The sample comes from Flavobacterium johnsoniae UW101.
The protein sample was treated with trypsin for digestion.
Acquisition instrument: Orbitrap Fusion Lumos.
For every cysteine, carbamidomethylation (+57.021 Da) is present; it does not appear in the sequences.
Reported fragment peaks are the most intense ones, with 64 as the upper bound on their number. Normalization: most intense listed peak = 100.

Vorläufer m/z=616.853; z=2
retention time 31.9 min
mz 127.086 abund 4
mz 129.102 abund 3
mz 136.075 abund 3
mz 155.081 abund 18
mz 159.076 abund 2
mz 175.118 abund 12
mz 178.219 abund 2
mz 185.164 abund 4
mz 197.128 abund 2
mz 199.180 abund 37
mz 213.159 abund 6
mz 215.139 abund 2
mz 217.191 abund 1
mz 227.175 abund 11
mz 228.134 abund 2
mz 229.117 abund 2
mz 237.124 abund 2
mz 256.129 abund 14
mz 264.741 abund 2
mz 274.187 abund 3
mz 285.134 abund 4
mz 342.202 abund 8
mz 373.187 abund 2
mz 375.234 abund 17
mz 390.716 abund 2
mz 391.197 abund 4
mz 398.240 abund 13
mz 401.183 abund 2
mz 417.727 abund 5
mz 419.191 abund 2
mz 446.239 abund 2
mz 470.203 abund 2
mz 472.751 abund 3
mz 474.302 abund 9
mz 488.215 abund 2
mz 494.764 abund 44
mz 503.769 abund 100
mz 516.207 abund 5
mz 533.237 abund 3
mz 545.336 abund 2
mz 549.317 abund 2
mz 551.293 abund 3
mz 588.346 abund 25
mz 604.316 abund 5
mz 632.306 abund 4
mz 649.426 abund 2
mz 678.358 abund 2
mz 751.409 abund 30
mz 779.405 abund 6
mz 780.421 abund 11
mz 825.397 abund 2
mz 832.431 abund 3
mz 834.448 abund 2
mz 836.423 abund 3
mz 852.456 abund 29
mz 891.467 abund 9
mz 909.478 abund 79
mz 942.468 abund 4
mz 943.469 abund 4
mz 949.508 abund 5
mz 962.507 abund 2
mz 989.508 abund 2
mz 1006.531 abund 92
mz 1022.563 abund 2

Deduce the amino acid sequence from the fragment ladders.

Given a precursor m/z of 616.853 and a charge of 2+, the neutral mass equals 1231.691 Da.

We read the y series from the C-terminus, starting from water plus a proton (19.018):
y1 175.118: +156.100 = R
y2 274.187: +99.069 = V
y3 375.234: +101.047 = T
y4 474.302: +99.068 = V
y5 588.346: +114.044 = N
y6 751.409: +163.063 = Y
y7 852.456: +101.047 = T
y8 909.478: +57.022 = G
y9 1006.531: +97.053 = P
Gap from the last y ion to MH+: 226.17 = a gap consistent with L/I + L/I

That gives (226.17 Da)PGTYNVTVR; these steps do not settle the rest.

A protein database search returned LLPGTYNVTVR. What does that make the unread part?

LL weighs 226.168, for the gap of 226.17.
The peptide's calculated mass is 1231.692 Da.

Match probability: 99%
Annotated peaks: y(9)^2+ = 503.769; y(9) = 1006.531; y(8) = 909.478; y(9)-H2O^2+ = 494.764; a(2) = 199.180; y(6) = 751.409; y(7) = 852.456; y(5) = 588.346; internal-PG = 155.081; y(3) = 375.234; internal-PGT = 256.129; y(1) = 175.118; b(2) = 227.175; y(8)-H2O = 891.467; y(4) = 474.302; y(7)-H2O^2+ = 417.727; internal-PGTYNV = 632.306; internal-PG-CO = 127.086; immonium Y = 136.075; y(2) = 274.187; internal-PGTYN = 533.237; y(8)-H2O^2+ = 446.239; internal-PGTY = 419.191; y(9)-NH3 = 989.508; internal-GT = 159.076; y(7)-H2O = 834.448